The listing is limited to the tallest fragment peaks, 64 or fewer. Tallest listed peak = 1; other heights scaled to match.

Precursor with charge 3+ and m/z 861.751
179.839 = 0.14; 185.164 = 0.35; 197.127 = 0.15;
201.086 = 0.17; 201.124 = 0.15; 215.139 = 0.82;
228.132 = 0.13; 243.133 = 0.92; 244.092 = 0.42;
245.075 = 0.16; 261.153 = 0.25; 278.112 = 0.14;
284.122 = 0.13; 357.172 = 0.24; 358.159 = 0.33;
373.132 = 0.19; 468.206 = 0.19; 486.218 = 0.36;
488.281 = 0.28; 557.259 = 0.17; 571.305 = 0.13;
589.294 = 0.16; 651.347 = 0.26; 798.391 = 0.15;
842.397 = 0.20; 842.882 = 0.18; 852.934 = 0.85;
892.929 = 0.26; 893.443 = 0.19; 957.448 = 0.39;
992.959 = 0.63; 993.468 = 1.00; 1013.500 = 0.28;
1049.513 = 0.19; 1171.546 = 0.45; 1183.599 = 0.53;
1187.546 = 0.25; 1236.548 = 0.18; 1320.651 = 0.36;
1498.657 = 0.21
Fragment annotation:
y2	261.153
y4	488.281
y5	651.347
y8	1013.500
y10	1183.599
y11	1320.651
y14^2	842.397
y15^2	892.929
y16^2	957.448
y17^2	992.959
y18^2	1049.513
b2	243.133
b3	358.159
b4	486.218
b15^2	842.882
b4-H2O	468.206
a2	215.139
AE internal	201.086
IN internal	228.132
DQ internal	244.092
ED internal	245.075
YN internal	278.112
DQL internal	357.172
EDQ internal	373.132
y17^2 iso1	993.468
Candidate peptides: {"IEDQLAETAQ[+0.9840]YHGINTFYNLNK": "95%"}
Modified residues: deamidation on Q10
Chemical formula: C115H171N29O39
Theoretical neutral mass: 2582.2289 Da
Bonds covered: 14 of 21
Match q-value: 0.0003
Observed mass: 2582.231 Da

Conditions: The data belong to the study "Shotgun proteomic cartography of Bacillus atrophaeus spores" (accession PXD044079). organism=Bacillus atrophaeus ATCC 9372. The sample: strain: ATCC 9372; material: spores; extract: SDS-PAGE single band, trypsin digest. Proteins were digested with trypsin. Data acquired on Q Exactive HF.